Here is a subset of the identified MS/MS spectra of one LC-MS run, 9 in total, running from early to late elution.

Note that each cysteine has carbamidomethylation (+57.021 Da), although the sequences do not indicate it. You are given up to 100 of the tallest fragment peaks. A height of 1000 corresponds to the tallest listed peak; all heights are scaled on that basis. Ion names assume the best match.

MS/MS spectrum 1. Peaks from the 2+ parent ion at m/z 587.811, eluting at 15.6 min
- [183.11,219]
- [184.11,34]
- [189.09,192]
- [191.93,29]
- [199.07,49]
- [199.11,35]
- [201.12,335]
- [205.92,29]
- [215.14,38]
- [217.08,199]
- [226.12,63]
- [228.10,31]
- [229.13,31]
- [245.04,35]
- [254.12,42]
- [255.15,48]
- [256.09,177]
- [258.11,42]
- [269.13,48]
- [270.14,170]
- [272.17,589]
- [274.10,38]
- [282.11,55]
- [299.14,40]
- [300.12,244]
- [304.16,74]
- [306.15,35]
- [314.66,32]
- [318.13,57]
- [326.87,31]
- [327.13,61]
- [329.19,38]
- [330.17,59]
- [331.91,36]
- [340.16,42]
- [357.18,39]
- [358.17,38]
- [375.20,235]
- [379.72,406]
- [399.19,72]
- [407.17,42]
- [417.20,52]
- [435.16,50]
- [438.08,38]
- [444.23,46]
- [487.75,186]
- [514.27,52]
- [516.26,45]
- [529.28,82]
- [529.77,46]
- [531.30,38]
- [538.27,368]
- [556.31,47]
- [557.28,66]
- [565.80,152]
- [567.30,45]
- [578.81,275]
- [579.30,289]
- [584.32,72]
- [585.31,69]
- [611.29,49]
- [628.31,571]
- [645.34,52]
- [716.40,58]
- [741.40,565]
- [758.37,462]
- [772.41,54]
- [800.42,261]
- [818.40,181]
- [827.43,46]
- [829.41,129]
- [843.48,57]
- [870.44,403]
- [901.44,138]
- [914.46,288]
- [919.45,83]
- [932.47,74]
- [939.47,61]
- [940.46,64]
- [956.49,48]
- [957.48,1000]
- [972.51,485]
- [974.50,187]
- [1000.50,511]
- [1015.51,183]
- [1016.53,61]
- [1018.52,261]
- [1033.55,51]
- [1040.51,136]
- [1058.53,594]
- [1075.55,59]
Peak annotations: 304.16 (y2 +ER) | 375.20 (y3 +A) | 531.30 (y4 +R) | 645.34 (y5 +N) | 379.72 (y6++ +I) | 444.23 (y7++ +E) | 974.50 (y8 +S) | 487.75 (y8++) | 1075.55 (y9 +T) | 538.27 (y9++) | 201.12 (b2 +VT) | 417.20 (b4 +SE) | 800.42 (b7 +INR) | 1000.50 (b9 +AE) | 357.18 (y3-H2O) | 358.17 (y3-NH3) | 514.27 (y4-NH3) | 628.31 (y5-NH3) | 314.66 (y5-NH3++) | 741.40 (y6-NH3) | 870.44 (y7-NH3) | 956.49 (y8-H2O) | 957.48 (y8-NH3) | 1058.53 (y9-NH3) | 529.28 (y9-H2O++) | 529.77 (y9-NH3++) | 183.11 (b2-H2O) | 270.14 (b3-H2O) | 399.19 (b4-H2O) | 972.51 (a9) | 578.81 (parent-H2O++) | 579.30 (parent-NH3++) | 189.09 (int(TS)) | 199.07 (int(SE-H2O)) | 217.08 (int(SE)) | 300.12 (int(TSE-H2O)) | 318.13 (int(TSE)) | 330.17 (int(SEI))
Plausible peptides:
* VTSEINRAER 99%
Modified residues: none; Cleavages seen: 9 of 9

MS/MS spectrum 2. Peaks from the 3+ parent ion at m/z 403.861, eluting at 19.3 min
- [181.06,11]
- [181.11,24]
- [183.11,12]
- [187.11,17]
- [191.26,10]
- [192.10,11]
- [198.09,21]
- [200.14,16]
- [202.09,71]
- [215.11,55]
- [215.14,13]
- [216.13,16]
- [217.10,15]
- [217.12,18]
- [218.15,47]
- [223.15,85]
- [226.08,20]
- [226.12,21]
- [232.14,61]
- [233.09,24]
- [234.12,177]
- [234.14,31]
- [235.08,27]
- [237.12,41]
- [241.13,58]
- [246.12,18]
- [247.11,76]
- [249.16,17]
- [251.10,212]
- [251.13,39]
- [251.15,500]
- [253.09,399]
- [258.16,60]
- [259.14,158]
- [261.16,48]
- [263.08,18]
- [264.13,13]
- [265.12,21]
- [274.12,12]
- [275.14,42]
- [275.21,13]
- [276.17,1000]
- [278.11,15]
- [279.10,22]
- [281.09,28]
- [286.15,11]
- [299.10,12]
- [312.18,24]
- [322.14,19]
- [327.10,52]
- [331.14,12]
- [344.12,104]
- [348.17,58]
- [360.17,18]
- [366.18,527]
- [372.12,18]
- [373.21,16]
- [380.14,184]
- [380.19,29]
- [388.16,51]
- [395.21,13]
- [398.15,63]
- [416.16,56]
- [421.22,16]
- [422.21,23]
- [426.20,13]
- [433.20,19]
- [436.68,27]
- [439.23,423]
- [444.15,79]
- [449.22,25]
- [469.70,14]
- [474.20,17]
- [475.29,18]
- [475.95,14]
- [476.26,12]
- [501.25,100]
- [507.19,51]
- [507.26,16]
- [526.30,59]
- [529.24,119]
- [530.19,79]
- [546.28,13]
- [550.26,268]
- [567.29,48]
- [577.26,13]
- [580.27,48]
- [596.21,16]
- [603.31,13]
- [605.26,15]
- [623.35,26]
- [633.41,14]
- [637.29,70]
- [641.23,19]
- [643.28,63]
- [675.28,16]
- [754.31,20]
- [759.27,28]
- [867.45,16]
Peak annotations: 276.17 (y2 +TR) | 439.23 (y3 +Y) | 567.29 (y4 +Q) | 251.15 (b2 +IH) | 366.18 (b3 +D) | 529.24 (b4 +Y) | 643.28 (b5 +N) | 322.14 (b5++) | 258.16 (y2-H2O) | 259.14 (y2-NH3) | 421.22 (y3-H2O) | 422.21 (y3-NH3) | 550.26 (y4-NH3) | 275.14 (y4-H2O++) | 348.17 (b3-H2O) | 754.31 (b6-NH3) | 223.15 (a2) | 501.25 (a4) | 237.12 (int(YT-CO)) | 247.11 (int(YT-H2O)) | 251.10 (int(DY-CO)) | 253.09 (int(HD)) | 265.12 (int(YT)) | 278.11 (int(YN)) | 279.10 (int(DY)) | 416.16 (int(HDY))
Plausible peptides:
* IHDYNQYTR 99%
Modified residues: none; Cleavages seen: 6 of 8

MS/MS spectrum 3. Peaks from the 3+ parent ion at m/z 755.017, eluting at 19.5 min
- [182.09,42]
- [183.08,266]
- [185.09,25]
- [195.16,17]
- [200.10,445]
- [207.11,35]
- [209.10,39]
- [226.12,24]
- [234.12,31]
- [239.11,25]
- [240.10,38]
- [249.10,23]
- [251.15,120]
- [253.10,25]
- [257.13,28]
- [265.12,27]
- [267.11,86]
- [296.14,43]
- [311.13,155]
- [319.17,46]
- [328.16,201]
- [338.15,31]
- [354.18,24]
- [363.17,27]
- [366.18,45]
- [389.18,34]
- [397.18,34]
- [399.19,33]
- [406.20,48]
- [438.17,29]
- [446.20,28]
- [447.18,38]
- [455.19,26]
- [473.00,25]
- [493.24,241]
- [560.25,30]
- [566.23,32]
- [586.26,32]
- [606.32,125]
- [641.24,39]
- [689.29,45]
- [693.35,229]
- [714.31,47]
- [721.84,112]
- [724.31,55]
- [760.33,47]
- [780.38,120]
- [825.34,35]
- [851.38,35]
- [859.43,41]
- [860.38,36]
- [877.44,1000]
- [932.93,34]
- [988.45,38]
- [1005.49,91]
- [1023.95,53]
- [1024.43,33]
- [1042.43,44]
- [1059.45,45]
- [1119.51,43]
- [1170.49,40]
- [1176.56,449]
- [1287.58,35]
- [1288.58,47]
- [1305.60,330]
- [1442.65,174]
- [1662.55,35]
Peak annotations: 319.17 (y3 +GSR) | 406.20 (y4 +S) | 493.24 (y5 +S) | 606.32 (y6 +L) | 693.35 (y7 +S) | 780.38 (y8 +S) | 877.44 (y9 +P) | 1005.49 (y10 +Q) | 1176.56 (y12 +GN) | 1305.60 (y13 +E) | 1442.65 (y14 +H) | 721.84 (y14++) | 851.38 (y17++ +TSA) | 932.93 (y18++ +Y) | 200.10 (b2 +AQ) | 328.16 (b3 +Q) | 399.19 (b4 +A) | 389.18 (y4-NH3) | 859.43 (y9-H2O) | 988.45 (y10-NH3) | 1287.58 (y13-H2O) | 1288.58 (y13-NH3) | 1023.95 (y20-NH3++) | 182.09 (b2-H2O) | 183.08 (b2-NH3) | 311.13 (b3-NH3) | 185.09 (int(PS)) | 209.10 (int(AH)) | 226.12 (int(QP)) | 239.11 (int(HE-CO)) | 249.10 (int(HE-H2O)) | 257.13 (int(QQ)) | 265.12 (int(YT)) | 267.11 (int(HE)) | 296.14 (int(SAH)) | 338.15 (int(AHE)) | 363.17 (int(QAY)) | 397.18 (int(TSAH))
Plausible peptides:
* AQQAYTSAHEGNQPSSLSSGSR 99%
Modified residues: none; Cleavages seen: 15 of 21

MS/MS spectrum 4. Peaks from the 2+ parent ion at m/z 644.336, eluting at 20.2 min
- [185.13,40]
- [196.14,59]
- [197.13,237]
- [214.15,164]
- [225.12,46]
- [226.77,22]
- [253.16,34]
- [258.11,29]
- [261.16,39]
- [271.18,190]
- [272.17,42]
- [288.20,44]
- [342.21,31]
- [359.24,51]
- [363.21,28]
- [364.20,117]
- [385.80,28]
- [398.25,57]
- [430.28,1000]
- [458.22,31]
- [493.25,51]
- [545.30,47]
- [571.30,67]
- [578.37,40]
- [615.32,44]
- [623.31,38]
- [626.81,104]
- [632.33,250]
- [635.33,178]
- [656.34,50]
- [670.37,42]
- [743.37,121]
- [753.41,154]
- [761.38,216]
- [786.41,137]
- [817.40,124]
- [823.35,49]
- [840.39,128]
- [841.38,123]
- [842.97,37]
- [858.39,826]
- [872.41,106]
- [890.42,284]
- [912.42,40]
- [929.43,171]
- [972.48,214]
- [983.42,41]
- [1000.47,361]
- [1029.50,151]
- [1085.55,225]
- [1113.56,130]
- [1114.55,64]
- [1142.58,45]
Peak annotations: 288.20 (y2 +LR) | 359.24 (y3 +A) | 430.28 (y4 +A) | 545.30 (y5 +D) | 632.33 (y6 +S) | 761.38 (y7 +E) | 890.42 (y8 +E) | 398.25 (b3 +QLR) | 656.34 (b5 +EE) | 743.37 (b6 +S) | 858.39 (b7 +D) | 929.43 (b8 +A) | 1000.47 (b9 +A) | 1113.56 (b10 +L) | 271.18 (y2-NH3) | 342.21 (y3-NH3) | 872.41 (y8-H2O) | 1029.50 (y9-NH3) | 1142.58 (y10-NH3) | 571.30 (y10-H2O++) | 225.12 (b2-NH3) | 840.39 (b7-H2O) | 214.15 (a2) | 972.48 (a9) | 1085.55 (a10) | 635.33 (parent-H2O++) | 185.13 (int(AL)) | 258.11 (int(DAA))
Plausible peptides:
* QLREESDAALR 99%
Modified residues: none; Cleavages seen: 8 of 10

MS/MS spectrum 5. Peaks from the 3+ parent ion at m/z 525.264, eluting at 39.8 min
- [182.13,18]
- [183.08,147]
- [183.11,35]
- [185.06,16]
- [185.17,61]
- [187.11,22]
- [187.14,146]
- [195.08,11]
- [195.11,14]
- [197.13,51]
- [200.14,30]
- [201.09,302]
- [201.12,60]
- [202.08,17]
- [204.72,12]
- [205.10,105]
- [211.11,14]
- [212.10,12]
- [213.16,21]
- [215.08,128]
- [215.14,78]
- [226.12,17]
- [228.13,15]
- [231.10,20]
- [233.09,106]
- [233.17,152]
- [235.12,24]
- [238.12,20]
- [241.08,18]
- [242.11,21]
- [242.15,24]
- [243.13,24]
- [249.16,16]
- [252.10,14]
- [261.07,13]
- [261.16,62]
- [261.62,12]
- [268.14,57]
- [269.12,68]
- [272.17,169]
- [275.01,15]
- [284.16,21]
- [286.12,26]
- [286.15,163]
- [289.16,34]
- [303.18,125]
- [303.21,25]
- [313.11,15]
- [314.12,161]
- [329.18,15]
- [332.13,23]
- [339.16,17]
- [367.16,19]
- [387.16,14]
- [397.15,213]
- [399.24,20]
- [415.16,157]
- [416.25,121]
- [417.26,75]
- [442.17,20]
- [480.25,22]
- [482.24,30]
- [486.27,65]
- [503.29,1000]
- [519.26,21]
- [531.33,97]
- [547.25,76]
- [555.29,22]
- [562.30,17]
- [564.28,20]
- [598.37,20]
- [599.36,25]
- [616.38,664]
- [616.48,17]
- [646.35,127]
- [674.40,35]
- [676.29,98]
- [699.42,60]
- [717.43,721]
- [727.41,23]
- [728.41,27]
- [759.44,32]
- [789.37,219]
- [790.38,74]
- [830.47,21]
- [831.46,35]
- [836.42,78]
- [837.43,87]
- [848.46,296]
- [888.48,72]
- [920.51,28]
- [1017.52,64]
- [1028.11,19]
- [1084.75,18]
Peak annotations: 303.21 (y2 +KR) | 531.33 (y4 +DL) | 646.35 (y5 +D) | 759.44 (y6 +L) | 888.48 (y7 +E) | 1017.52 (y8 +E) | 202.08 (b2 +SN) | 200.14 (y3-NH3++) | 564.28 (y9-H2O++) | 185.06 (b2-NH3) | 313.11 (b3-NH3) | 519.26 (parent-H2O+++)
Plausible peptides:
* SNQVQEELDDLKR 90%
Modified residues: none; Cleavages seen: 7 of 12
Likely interfering peptide: EAMTLSLQR (2+), giving 201.09 (b2) | 303.18 (y2) | 332.13 (b3) | 503.29 (y4) | 616.38 (y5) | 717.43 (y6) | 848.46 (y7)

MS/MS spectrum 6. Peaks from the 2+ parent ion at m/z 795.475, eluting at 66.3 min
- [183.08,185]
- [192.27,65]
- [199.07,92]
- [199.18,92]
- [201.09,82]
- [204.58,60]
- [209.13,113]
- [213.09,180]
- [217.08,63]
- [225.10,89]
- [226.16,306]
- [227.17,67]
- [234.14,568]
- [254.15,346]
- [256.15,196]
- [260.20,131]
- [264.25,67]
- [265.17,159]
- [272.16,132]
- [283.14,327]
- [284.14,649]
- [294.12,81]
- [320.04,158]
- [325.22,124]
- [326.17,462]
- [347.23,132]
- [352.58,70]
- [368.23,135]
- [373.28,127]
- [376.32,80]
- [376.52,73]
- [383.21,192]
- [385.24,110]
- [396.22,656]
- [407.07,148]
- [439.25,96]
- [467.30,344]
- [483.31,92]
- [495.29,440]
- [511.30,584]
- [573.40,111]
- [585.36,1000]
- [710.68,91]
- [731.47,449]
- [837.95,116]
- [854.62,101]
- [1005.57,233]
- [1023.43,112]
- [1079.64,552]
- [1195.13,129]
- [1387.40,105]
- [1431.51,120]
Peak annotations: 260.20 (y2 +LK) | 373.28 (y3 +L) | 585.36 (y5 +PD) | 1079.64 (y11) | 226.16 (b2 +KP) | 511.30 (b4 +WV) | 209.13 (b2-NH3) | 483.31 (a4) | 254.15 (int(VPG)) | 283.14 (int(PGGA)) | 326.17 (int(PDL)) | 383.21 (int(PWV)) | 396.22 (int(PGGAL)) | 439.25 (int(PDLL)) | 495.29 (int(PGGALV))
Plausible peptides:
* KPWVPGGALVPDLLK 90%
Modified residues: none; Cleavages seen: 5 of 14

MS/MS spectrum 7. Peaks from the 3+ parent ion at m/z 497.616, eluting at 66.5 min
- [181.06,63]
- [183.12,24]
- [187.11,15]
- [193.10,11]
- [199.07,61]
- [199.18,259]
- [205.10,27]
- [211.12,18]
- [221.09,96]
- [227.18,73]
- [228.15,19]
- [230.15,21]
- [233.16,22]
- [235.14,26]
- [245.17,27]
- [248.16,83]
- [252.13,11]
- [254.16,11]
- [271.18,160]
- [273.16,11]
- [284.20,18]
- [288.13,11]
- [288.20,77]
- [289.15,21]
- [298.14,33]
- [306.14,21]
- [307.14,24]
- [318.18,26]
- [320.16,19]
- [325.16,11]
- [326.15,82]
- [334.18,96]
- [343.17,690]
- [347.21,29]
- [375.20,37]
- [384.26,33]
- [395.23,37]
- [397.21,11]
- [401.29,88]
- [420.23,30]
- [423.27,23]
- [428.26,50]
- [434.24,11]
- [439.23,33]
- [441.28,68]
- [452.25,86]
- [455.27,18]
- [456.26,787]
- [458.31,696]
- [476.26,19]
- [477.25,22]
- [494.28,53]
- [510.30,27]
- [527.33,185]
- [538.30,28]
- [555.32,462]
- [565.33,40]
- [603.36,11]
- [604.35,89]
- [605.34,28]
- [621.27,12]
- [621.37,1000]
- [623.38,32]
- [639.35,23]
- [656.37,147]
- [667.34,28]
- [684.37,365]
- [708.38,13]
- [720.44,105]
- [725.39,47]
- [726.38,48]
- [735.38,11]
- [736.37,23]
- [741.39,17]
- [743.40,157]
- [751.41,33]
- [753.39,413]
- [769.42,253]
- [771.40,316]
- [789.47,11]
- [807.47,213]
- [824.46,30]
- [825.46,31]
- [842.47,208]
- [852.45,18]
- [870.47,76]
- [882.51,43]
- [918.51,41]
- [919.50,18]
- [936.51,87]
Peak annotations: 288.20 (y2 +LR) | 401.29 (y3 +L) | 458.31 (y4 +G) | 621.37 (y5 +Y) | 720.44 (y6 +V) | 807.47 (y7 +S) | 936.51 (y8 +E) | 228.15 (b2 +RA) | 343.17 (b3 +D) | 456.26 (b4 +L) | 555.32 (b5 +V) | 684.37 (b6 +E) | 771.40 (b7 +S) | 870.47 (b8 +V) | 271.18 (y2-NH3) | 384.26 (y3-NH3) | 441.28 (y4-NH3) | 604.35 (y5-NH3) | 789.47 (y7-H2O) | 211.12 (b2-NH3) | 325.16 (b3-H2O) | 326.15 (b3-NH3) | 439.23 (b4-NH3) | 538.30 (b5-NH3) | 667.34 (b6-NH3) | 334.18 (b6-NH3++) | 753.39 (b7-H2O) | 852.45 (b8-H2O) | 428.26 (a4) | 527.33 (a5) | 656.37 (a6) | 743.40 (a7) | 842.47 (a8) | 187.11 (int(SV)) | 193.10 (int(YG-CO)) | 199.18 (int(LL-CO)) | 221.09 (int(YG)) | 227.18 (int(LL)) | 284.20 (int(GLL)) | 320.16 (int(VYG))
Plausible peptides:
* RADLVESVYGLLR 99%
Modified residues: none; Cleavages seen: 10 of 12

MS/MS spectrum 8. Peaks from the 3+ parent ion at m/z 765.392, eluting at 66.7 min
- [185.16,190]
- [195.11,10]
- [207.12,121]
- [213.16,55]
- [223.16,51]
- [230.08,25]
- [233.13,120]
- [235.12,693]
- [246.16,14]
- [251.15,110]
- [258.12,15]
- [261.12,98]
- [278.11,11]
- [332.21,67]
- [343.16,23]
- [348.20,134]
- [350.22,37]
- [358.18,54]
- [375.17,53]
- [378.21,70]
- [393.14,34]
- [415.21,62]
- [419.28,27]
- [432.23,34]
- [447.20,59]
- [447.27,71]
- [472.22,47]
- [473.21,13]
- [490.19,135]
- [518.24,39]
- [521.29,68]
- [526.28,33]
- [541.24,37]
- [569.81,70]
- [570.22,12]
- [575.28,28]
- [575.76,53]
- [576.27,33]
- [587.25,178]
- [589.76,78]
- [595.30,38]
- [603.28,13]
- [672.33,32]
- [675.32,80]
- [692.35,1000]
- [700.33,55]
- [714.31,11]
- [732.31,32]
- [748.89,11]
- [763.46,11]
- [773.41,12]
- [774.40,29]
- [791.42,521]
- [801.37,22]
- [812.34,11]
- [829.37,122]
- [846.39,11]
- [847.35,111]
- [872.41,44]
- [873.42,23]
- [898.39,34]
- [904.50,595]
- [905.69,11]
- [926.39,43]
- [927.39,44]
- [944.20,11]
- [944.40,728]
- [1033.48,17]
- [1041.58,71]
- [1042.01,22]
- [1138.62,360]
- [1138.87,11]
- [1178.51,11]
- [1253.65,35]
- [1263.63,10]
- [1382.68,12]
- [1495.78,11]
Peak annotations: 246.16 (y2 +AR) | 432.23 (y3 +W) | 595.30 (y4 +Y) | 692.35 (y5 +P) | 791.42 (y6 +V) | 904.50 (y7 +L) | 521.29 (y8++ +H) | 1138.62 (y9 +P) | 569.81 (y9++) | 1253.65 (y10 +D) | 1382.68 (y11 +E) | 213.16 (b2 +VI) | 415.21 (y3-NH3) | 675.32 (y5-NH3) | 774.40 (y6-NH3) | 185.16 (a2) | 195.11 (int(PP)) | 207.12 (int(PH-CO)) | 223.16 (int(HL-CO)) | 230.08 (int(ND)) | 233.13 (int(PY-CO)) | 235.12 (int(PH)) | 251.15 (int(HL)) | 258.12 (int(WA)) | 261.12 (int(PY)) | 278.11 (int(YN)) | 343.16 (int(NDL)) | 348.20 (int(PHL)) | 350.22 (int(HLV)) | 358.18 (int(PPY)) | 375.17 (int(PYN)) | 393.14 (int(YND)) | 447.20 (int(PYW)) | 447.27 (int(PHLV)) | 472.22 (int(PPYN)) | 490.19 (int(PYND)) | 518.24 (int(PYWA)) | 587.25 (int(PPYND)) | 603.28 (int(PYNDL)) | 700.33 (int(PPYNDL))
Plausible peptides:
* VIPPYNDLEDPHLVPYWAR 99%
Modified residues: none; Cleavages seen: 11 of 18

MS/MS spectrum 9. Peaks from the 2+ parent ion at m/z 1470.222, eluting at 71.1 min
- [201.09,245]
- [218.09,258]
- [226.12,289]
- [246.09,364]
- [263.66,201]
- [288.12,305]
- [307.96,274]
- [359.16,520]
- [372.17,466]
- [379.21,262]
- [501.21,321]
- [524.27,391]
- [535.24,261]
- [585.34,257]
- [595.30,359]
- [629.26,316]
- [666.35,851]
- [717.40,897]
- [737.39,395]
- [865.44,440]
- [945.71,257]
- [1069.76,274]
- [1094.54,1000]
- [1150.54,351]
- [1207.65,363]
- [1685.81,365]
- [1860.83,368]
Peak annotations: 524.27 (y4) | 595.30 (y5 +A) | 666.35 (y6 +A) | 737.39 (y7 +A) | 865.44 (y8 +Q) | 1094.54 (y11 +SAA) | 288.12 (b3 +SAE) | 359.16 (b4 +A) | 201.09 (int(AE))
Plausible peptides:
* SAEALQQLNDASFNATAISAAQAAADVYK 90%
Modified residues: none; Cleavages seen: 8 of 28

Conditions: Sample from Leishmania mexicana MHOM/GT/2001/U1103. Sample details: strain: MHOM/GT/2001/U1103 Cas9 T7; material: flagellar skeletons (axonemes) of promastigotes; genotype: parental (Cas9 T7); extract: detergent- and salt-insoluble flagellar skeleton fraction. Digestion protease: trypsin. Measured on Q Exactive (HCD).